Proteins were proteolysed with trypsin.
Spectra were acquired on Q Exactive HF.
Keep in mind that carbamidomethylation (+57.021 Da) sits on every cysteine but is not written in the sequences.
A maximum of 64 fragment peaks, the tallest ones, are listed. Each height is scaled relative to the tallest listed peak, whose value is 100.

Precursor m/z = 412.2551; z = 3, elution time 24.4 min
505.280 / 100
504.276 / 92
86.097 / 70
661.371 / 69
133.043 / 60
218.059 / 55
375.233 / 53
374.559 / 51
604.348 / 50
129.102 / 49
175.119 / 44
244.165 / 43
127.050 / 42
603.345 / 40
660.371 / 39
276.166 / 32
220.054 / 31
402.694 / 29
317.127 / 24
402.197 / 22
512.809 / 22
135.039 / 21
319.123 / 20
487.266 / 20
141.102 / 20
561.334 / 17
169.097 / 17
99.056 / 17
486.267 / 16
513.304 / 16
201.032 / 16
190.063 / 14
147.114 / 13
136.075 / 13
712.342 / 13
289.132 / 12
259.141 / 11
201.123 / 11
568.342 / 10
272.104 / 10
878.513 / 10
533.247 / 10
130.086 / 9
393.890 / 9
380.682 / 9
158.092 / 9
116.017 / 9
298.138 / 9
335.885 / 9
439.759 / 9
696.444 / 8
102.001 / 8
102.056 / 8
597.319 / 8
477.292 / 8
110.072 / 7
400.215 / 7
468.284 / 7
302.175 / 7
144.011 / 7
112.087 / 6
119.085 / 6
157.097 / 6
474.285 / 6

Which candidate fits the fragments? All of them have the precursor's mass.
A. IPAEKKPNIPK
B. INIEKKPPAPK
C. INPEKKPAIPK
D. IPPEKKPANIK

The answer is A.

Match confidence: secure
Peaks accounted for: imm L/I (86.10), y10³⁺ (374.56), y1-H2O (129.10), y2 (244.17), y5-NH3²⁺ (276.17), y9²⁺ (512.81), y10²⁺ (561.33), y1 (147.11), y5 (568.34), b8 (878.51), y1-NH3 (130.09), b8²⁺ (439.76), y6 (696.44), imm E (102.06), y8²⁺ (477.29), y8-H2O²⁺ (468.28)
Probably co-isolated: CGVEVTR (2+), giving y1 (175.12), b2 (218.06), b3 (317.13), y3 (375.23), y4 (504.28), y5 (603.35), y6 (660.37)